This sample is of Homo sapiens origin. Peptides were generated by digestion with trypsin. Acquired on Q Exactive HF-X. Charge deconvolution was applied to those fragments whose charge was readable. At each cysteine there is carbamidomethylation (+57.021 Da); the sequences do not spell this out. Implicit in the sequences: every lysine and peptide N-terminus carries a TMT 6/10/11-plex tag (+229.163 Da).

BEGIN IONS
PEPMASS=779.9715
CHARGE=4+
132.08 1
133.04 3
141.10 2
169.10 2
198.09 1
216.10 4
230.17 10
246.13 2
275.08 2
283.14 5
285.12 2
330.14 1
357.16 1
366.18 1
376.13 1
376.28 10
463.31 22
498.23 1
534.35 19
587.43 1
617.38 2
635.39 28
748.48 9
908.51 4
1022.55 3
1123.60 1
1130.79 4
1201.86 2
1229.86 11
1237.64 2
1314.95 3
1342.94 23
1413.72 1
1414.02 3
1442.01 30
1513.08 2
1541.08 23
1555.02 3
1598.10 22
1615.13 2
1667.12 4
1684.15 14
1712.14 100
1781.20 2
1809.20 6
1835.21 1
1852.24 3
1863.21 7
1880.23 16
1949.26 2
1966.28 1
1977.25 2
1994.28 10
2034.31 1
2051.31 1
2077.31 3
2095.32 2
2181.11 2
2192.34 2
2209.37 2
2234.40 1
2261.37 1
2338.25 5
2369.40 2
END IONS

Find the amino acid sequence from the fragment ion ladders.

The precursor, m/z 779.9715 with charge state 4+, has neutral mass 3115.857 Da.

y series from the C-terminal end, starting value H2O + H+ (19.018):
y1 376.28: +357.26 = K(+229.16)
y2 463.31: +87.03 = S
y3 534.35: +71.04 = A
y4 635.39: +101.04 = T
y5 748.48: +113.09 = L/I
y6 908.51: +160.03 = C(+57.02)
y7 1022.55: +114.04 = N
y8 1123.60: +101.05 = T
y9 1237.64: +114.04 = N
Last y -> MH+ (whole peptide): 1879.22 = an unread stretch

With a proton (1.007) as the starting point, the b ladder from the N-terminus reads:
b1 587.43: +586.42 = K(+229.16) with the terminal +229.16
b? 1130.79: +543.36 = an unread stretch
b? 1229.86: +99.07 = V
b? 1342.94: +113.08 = L/I
b? 1442.01: +99.07 = V
b? 1541.08: +99.07 = V
b? 1598.10: +57.02 = G
b? 1712.14: +114.04 = N
b? 1809.20: +97.06 = P
b? 1880.23: +71.03 = A
b? 1994.28: +114.05 = N
b? 2095.32: +101.04 = T
b? 2209.37: +114.05 = N
b? 2369.40: +160.03 = C(+57.02)

Reading, N- to C-terminus: K[543.36]VLVVGNPANTNCLTASK (unresolved stretches are given as masses). I and L are not distinguished.

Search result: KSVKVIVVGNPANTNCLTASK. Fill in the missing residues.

Gap 543.36 -> SVK(tmt) (543.358)
Total: 3115.856 Da calculated, 3115.857 Da from the precursor.

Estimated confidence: near certain
What each peak is:
m/z 376.28: y1
m/z 463.31: y2
m/z 534.35: y3
m/z 635.39: y4
m/z 748.48: y5
m/z 908.51: y6
m/z 1022.55: y7
m/z 1123.60: y8
m/z 1237.64: y9
m/z 587.43: b1
m/z 1130.79: b4
m/z 1229.86: b5
m/z 1342.94: b6
m/z 1442.01: b7
m/z 1541.08: b8
m/z 1598.10: b9
m/z 1712.14: b10
m/z 1809.20: b11
m/z 1880.23: b12
m/z 1994.28: b13
m/z 2095.32: b14
m/z 2209.37: b15
m/z 2369.40: b16
m/z 617.38: y4-H2O
m/z 1863.21: b12-NH3
m/z 1977.25: b13-NH3
m/z 2077.31: b14-H2O
m/z 2192.34: b15-NH3
m/z 1201.86: a5
m/z 1314.95: a6
m/z 1414.02: a7
m/z 1513.08: a8
m/z 1684.15: a10
m/z 1781.20: a11
m/z 1852.24: a12
m/z 1966.28: a13
m/z 141.10: int PA-CO
m/z 169.10: int PA
m/z 198.09: int NT-H2O
m/z 216.10: int NT
m/z 275.08: int NC
m/z 283.14: int NPA
m/z 330.14: int NTN
m/z 376.13: int TNC
m/z 498.23: int PANTN
m/z 133.04: imm C(cam)
m/z 230.17: whole tag